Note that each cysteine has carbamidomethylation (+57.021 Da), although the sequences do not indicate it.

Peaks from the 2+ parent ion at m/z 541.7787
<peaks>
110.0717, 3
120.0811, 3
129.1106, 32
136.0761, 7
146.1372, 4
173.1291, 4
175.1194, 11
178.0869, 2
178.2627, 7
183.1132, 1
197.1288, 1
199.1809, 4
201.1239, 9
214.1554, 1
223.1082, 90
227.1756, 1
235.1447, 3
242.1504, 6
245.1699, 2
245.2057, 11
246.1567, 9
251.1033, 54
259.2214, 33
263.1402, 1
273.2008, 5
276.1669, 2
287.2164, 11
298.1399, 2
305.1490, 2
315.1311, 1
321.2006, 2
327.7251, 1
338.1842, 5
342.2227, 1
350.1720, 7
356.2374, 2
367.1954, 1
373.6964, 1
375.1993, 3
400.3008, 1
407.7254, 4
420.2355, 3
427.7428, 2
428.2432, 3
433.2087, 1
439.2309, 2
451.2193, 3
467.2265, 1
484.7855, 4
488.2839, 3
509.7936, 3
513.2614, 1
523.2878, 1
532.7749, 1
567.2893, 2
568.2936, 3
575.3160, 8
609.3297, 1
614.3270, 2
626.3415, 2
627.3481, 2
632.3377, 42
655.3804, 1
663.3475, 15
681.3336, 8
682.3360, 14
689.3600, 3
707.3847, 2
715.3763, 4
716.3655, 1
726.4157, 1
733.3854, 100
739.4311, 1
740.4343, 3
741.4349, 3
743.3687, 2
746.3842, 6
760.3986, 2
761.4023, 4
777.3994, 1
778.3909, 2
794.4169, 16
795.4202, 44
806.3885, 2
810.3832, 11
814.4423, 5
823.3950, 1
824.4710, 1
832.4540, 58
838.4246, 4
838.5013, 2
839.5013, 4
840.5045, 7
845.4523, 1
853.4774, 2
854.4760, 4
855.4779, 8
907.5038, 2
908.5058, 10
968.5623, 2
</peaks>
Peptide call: SYVTGSLEAR
P(correct): 99%
PTMs: none; Mass error: +2.3 ppm; Intensity explained: 54%; Bonds covered: 8 of 9; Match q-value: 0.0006; Organism: Rhizobium etli; Observed mass: 1081.543 Da
Fragment ions:
- 175.1194: y(1)
- 246.1567: y(2)
- 375.1993: y(3)
- 488.2839: y(4)
- 575.3160: y(5)
- 632.3377: y(6)
- 733.3854: y(7)
- 367.1954: y(7)^2
- 832.4540: y(8)
- 251.1033: b(2)
- 350.1720: b(3)
- 451.2193: b(4)
- 614.3270: y(6)-H2O
- 715.3763: y(7)-H2O
- 716.3655: y(7)-NH3
- 814.4423: y(8)-H2O
- 407.7254: y(8)-H2O^2
- 433.2087: b(4)-H2O
- 223.1082: a(2)
- 532.7749: p-H2O^2
- 173.1291: int VT-CO
- 183.1132: int VT-H2O
- 201.1239: int VT
- 235.1447: int YV-CO
- 263.1402: int YV
- 136.0761: Y immonium

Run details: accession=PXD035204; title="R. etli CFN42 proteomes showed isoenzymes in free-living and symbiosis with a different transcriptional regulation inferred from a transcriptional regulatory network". Biological source: Rhizobium etli CFN 42. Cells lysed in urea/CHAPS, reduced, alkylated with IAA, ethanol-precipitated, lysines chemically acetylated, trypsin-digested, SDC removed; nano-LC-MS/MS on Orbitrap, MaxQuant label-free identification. The sample: strain: CFN42; material: free-living cells; setting: free-living culture; time: 6 h growth; medium: minimal medium with ammonium chloride and succinate. The peptides come from proteins digested with trypsin. For these measurements the instrument was LTQ and fragmentation was done by HCD.